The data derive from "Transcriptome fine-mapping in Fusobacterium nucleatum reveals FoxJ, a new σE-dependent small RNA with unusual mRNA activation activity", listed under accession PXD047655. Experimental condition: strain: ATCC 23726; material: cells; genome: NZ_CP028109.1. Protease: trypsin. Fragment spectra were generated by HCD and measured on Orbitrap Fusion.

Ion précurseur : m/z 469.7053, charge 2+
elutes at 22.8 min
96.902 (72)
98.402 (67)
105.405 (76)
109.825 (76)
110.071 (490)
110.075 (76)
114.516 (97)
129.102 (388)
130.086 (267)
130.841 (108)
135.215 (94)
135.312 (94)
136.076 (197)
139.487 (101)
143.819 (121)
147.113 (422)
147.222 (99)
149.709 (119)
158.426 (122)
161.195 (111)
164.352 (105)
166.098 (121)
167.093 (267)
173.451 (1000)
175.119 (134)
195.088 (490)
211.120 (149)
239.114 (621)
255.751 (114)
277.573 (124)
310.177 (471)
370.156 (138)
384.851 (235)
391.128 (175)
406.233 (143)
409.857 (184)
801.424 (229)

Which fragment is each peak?
147.113: y1 +K, 310.177: y2 +Y, 239.114: b2 +TH, 370.156: b3 +M, 129.102: y1-H2O, 130.086: y1-NH3, 211.120: a2, 391.128: int(MGSD), 110.071: imm H, 136.076: imm Y

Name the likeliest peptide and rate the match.
THMGSDYK (prob. 0.95)

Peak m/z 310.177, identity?
It is y2 at m/z 310.177: the last 2 residues (YK), charge 1+.

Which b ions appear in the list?
b2 and b3.